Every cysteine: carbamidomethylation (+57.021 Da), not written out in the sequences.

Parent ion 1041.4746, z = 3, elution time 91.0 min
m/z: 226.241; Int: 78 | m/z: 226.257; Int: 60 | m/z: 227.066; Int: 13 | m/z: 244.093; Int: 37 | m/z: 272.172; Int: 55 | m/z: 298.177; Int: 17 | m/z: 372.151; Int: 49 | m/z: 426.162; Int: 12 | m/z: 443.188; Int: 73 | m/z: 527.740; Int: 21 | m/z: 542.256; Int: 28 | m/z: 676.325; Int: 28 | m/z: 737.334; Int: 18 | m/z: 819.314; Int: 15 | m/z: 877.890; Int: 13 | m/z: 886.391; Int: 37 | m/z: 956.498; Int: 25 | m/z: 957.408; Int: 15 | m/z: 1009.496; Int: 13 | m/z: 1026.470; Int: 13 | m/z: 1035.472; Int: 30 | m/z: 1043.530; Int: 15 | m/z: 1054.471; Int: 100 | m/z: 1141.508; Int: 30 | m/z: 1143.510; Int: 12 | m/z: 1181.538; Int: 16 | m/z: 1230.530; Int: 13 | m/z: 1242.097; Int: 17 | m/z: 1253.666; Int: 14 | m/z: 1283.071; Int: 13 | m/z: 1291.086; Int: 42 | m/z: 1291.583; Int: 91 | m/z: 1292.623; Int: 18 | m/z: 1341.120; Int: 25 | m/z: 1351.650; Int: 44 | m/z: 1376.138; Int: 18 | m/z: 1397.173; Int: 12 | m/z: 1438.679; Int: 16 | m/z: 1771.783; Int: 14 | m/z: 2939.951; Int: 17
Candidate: DQQAVGYM[Oxidation]ANHEPLNSPLSPGYGLQS[Phospho]PR (highly likely)
Molecular formula: C131H201N38O47PS
Theoretical neutral mass: 3121.3965 Da
Precursor error: +1.8 ppm
Matched intensity: 75%
Backbone bonds with an ion: 11 of 27
Neutral mass: 3121.402 Da
Stretches of unproven order: D1-Q2, G6-N15, P17-L18, G21-Y22, G23-S26, P27-R28
Fragment ions:
227.066: b2-NH3
244.093: b2
272.172: y2
298.177: int(SPL)
372.151: b3
426.162: b4-NH3
443.188: b4
527.740: y9^2+
542.256: b5
676.325: y12^2+
737.334: y6
877.890: b16-NH3^2+
886.391: b16^2+
956.498: y9-H3PO4
957.408: y8
1026.470: b19-NH3^2+
1035.472: precursor-H2O^3+
1043.530: y10-H3PO4
1054.471: y9
1141.508: y10
1242.097: y23-H3PO4^2+
1253.666: y12-H3PO4
1291.086: y23^2+
1291.583: y23^2+ 13C
1351.650: y12
1376.138: y25^2+
1438.679: y13
1771.783: b16

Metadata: Taxonomy: Arabidopsis thaliana. The sample: strain: Col-0; genotype: wild type; material: root; treatment: abscisic acid (ABA); dose: 50 µM; time: 0 min; extract: phosphopeptide enrichment (HAMMOC). Protein digestion was performed with trypsin. Spectra from Q Exactive, fragmentation method HCD.